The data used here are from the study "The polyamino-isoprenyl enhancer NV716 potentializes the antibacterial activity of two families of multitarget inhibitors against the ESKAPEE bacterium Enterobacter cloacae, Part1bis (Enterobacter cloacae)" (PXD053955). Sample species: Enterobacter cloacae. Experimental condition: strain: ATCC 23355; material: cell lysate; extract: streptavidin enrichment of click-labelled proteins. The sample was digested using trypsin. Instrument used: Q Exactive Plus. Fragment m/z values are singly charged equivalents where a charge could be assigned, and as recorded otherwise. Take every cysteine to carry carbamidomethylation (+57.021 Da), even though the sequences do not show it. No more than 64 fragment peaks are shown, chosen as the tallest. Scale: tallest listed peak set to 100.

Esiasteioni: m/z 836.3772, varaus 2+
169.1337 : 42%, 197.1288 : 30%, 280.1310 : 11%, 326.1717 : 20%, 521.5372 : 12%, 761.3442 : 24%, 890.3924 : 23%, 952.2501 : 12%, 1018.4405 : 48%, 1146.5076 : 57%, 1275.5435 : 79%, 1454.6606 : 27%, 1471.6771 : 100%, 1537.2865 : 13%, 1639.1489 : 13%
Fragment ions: 761.3442: y6 | 890.3924: y7 +E | 1018.4405: y8 +Q | 1146.5076: y9 +Q | 1275.5435: y10 +E | 1471.6771: y12 +PV | 1454.6606: y12-NH3 | 280.1310: b3-H2O | 169.1337: int. PV-CO | 197.1288: int. PV | 326.1717: int. PVE
Proposed peptide: EAPVEQQEAEQEER
Confidence in the match: strong, 90%
PTMs: none
Calculated monoisotopic mass: 1670.7384 Da
Error: +0.9 ppm
Share of listed intensity explained: 90%
Cleavages seen: 6 of 13
Taxon: Enterobacter cloacae
Precursor neutral mass: 1670.740 Da
Order not fixed by the main ion series: E1-A2, P3-V4, A9-R14